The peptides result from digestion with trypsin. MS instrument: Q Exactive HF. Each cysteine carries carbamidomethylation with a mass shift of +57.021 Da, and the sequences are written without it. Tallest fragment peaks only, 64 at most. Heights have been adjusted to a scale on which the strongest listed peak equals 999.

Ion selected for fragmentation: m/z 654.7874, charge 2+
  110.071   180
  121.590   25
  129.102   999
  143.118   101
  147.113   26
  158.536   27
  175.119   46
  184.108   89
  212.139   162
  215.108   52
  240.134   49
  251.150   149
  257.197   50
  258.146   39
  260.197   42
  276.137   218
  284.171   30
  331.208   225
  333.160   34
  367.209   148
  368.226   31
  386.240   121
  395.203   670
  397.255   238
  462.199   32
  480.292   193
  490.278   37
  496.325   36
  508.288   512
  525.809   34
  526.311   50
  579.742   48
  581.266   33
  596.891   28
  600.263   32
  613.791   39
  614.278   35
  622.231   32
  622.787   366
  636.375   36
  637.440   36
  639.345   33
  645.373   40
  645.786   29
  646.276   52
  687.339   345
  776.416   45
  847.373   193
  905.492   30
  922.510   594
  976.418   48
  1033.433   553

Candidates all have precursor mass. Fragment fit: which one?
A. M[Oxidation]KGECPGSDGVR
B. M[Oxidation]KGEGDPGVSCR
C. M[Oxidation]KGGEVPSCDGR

M[Oxidation]KGECPGSDGVR, choice A. Matching b and y ions: 11 for A, 8 for B and 6 for C.

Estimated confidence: 99%
Fragment annotation:
  175.119 y1+
  331.208 y3+
  687.339 y7+
  847.373 y8+
  976.418 y9+
  1033.433 y10+
  581.266 y11++
  276.137 b2+
  333.160 b3+
  462.199 b4+
  622.231 b5+
  212.139 b2-CH4SO+
  622.787 p-CH4SO++
  645.786 p-H2O++
  646.276 p-NH3++